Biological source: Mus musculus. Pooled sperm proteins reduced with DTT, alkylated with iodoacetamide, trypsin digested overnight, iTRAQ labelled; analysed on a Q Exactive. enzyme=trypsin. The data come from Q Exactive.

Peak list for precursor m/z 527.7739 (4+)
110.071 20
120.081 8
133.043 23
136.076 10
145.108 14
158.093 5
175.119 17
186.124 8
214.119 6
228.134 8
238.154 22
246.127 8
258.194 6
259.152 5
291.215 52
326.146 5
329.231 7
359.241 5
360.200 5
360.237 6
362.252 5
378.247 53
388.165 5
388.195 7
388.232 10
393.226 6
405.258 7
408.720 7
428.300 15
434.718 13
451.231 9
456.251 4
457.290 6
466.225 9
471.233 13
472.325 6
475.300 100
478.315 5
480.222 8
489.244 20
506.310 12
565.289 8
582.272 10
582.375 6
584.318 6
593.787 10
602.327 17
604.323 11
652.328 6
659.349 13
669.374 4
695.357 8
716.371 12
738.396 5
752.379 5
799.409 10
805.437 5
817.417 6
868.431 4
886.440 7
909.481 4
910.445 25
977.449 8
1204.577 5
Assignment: [iTRAQ4plex]-NETLGGTC[Carbamidomethyl]LNVGC[Carbamidomethyl]IPSK[iTRAQ4plex]
Posterior probability: 0.99
Competing matches: n/a
Modified residues: an iTRAQ 4-plex tag on the N-terminus, carbamidomethylation on C8, carbamidomethylation on C13 and an iTRAQ 4-plex tag on K17 | Monoisotopic mass: 2107.0645 Da | Mass error: +0.9 ppm | Taxon: Mus musculus
Ions assigned: 133.043: C(cam) immonium; 145.108: whole tag; 186.124: NV-CO internal; 214.119: NV internal; 228.134: LN internal; 238.154: y3²⁺; 259.152: b1; 291.215: y1; 360.200: a2; 360.237: y2-H2O; 378.247: y2; 388.165: C[Carbamidomethyl]LN internal; 388.195: b2; 457.290: y3-H2O; 471.233: b3-H2O; 475.300: y3; 489.244: b3; 584.318: b4-H2O; 602.327: b4; 659.349: b5; 716.371: b6; 799.409: b7-H2O; 805.437: y6; 817.417: b7; 977.449: b8; 1204.577: b10